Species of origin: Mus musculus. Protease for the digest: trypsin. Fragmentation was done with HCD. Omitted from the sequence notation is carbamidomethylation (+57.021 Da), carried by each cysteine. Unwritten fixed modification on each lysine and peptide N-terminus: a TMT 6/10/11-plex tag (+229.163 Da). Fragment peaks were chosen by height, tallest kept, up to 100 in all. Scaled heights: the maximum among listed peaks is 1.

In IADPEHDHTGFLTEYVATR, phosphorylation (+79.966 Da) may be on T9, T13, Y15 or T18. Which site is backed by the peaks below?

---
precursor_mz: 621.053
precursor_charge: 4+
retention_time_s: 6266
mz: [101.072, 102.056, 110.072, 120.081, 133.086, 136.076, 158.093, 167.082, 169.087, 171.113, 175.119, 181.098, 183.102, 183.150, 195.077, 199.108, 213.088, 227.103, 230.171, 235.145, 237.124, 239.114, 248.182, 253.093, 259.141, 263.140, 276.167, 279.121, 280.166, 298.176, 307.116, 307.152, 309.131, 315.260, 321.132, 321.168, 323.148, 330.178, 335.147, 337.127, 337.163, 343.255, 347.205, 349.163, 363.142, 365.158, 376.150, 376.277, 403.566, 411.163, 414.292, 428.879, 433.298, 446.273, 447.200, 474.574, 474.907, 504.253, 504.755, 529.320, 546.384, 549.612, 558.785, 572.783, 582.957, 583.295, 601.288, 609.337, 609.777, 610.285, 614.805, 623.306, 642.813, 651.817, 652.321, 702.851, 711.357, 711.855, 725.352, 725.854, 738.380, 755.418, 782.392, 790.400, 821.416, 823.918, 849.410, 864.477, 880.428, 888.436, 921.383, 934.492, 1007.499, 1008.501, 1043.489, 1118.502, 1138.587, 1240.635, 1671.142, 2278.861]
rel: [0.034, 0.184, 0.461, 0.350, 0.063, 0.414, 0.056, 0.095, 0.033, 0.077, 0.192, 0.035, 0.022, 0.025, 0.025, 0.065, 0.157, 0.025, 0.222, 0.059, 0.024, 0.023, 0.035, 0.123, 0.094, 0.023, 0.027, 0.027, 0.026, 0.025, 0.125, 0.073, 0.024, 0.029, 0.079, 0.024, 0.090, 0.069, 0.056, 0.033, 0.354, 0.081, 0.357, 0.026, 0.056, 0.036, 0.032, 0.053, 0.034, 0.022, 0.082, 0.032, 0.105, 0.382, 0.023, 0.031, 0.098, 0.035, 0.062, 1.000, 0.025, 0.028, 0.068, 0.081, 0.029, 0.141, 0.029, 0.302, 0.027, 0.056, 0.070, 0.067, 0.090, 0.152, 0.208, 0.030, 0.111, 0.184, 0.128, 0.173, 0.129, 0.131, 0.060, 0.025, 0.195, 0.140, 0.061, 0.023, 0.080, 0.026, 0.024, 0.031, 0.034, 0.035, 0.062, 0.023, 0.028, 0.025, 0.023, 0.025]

The evidence from y5 at 609.337 and y6 at 738.380 fits T13 and not Y15. The signal assigned to b9^2 at 623.306, b10^2 at 651.817 and b11^2 at 725.352 is compatible with T13 and not with T9. T13 accounts for y3 at 347.205, y4 at 446.273 and y5 at 609.337, which T18 cannot do. Modification site T13, peptide IADPEHDHTGFLT[+79.9663]EYVATR.

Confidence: firm, 99%
Matched peaks: 175.119 y1 | 276.167 y2 | 347.205 y3 | 446.273 y4 | 609.337 y5 | 738.380 y6 | 343.255 b1 | 414.292 b2 | 529.320 b3 | 755.418 b5 | 1007.499 b7 | 504.253 b7^2 | 572.783 b8^2 | 623.306 b9^2 | 651.817 b10^2 | 725.352 b11^2 | 158.093 y1-NH3 | 259.141 y2-NH3 | 330.178 y3-NH3 | 821.416 y7-H3PO4 | 1138.587 y10-H3PO4 | 609.777 y10-H2O^2 | 642.813 b10-H2O^2 | 315.260 a1 | 171.113 internal-VA | 199.108 internal-PE-CO | 213.088 internal-DP | 227.103 internal-PE | 235.145 internal-YV-CO | 239.114 internal-HT | 253.093 internal-HD | 263.140 internal-YV | 411.163 internal-DHTG | 102.056 immonium E | 110.072 immonium H | 120.081 immonium F | 136.076 immonium Y | 230.171 intact tag | 652.321 b10^2 iso1 | 725.854 b11^2 iso1 | 1008.501 b7 iso1